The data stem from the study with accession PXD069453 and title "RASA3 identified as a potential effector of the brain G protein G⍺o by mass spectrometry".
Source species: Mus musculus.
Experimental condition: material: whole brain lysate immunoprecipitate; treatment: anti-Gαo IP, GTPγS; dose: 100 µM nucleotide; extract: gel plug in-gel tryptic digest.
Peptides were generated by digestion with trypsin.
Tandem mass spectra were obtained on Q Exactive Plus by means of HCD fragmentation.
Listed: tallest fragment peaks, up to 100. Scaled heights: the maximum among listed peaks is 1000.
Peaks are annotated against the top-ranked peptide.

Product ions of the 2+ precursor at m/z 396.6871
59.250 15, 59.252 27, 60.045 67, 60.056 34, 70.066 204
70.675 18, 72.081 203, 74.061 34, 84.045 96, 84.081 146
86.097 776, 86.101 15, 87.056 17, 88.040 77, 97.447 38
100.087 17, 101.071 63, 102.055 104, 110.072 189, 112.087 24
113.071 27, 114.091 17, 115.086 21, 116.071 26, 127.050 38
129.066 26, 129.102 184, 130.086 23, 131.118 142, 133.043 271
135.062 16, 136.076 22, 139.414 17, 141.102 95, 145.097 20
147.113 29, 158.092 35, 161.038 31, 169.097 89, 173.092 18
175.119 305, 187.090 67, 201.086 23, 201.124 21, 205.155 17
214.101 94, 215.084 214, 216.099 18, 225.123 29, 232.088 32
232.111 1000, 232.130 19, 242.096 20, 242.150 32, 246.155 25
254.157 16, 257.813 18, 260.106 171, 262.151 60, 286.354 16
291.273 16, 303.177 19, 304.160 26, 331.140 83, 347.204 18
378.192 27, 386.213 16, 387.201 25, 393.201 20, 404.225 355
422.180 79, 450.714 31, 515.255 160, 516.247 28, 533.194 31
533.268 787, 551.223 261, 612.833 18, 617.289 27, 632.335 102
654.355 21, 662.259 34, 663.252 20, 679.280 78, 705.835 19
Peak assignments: 72.081: imm V; 74.061: imm T; 84.045: imm E-H2O; 102.055: imm E; 112.087: imm R-NH3; 133.043: a1; 145.097: internal TA-CO; 158.092: y1-NH3; 173.092: internal TA; 175.119: y1; 232.111: a2; 242.096: b2-H2O; 246.155: y2; 260.106: b2; 347.204: y3; 386.213: y4-H2O; 387.201: y4-NH3; 404.225: y4; 515.255: y5-H2O; 533.268: y5; 632.335: y6
Candidate peptides: {"C(cam)VEGTAR": "secure, 99%"}
Elemental formula: C30H53N11O12S
Error: +0.1 ppm
Intensity explained: 49%
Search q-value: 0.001
Observed mass: 791.360 Da
Residues the ladder does not order: none